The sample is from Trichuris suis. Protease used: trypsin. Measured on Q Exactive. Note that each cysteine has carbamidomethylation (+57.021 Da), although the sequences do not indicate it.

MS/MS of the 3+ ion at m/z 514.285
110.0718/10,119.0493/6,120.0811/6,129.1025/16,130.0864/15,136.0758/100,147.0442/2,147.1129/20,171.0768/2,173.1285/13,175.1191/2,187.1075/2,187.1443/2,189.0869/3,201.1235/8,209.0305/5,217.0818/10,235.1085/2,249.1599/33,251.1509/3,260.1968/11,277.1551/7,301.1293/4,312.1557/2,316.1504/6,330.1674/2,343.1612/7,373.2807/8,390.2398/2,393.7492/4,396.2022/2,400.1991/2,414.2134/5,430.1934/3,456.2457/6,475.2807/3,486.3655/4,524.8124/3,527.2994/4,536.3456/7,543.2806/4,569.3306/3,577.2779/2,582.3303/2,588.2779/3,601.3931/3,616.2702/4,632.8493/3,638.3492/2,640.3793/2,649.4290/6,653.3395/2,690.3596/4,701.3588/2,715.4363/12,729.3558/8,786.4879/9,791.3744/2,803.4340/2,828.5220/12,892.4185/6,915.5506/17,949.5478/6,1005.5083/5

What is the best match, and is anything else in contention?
{"YLTDVYHIYLLK": 0.99}

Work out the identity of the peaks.
imm. Y	136.0758
a2	249.1599
y1	147.1129
y1-H2O	129.1025
y1-NH3	130.0864
y2	260.1968
imm. H	110.0718
int TD	217.0818
y6	786.4879
y3	373.2807
b2	277.1551
y4	536.3456
y5	649.4290
b7	892.4185
int TDV	316.1504
y7	949.5478
int YHI	414.2134
b8	1005.5083
y6++	393.7492
int HIYL	527.2994
int YH	301.1293
y10++	632.8493
int TD-CO	189.0869
y8++	524.8124
int HI	251.1509
y7++	475.2807
int VYH	400.1991
int LTD-H2O	312.1557
int LTD	330.1674
int YHIY	577.2779
y3++	187.1443
y9++	582.3303
int IYL	390.2398
Probably co-isolated: LSLNDIIIK [z=2] - b2 201.1235, y4 486.3655, b5 543.2806, y5 601.3931, y6 715.4363, y7 828.5220, y8 915.5506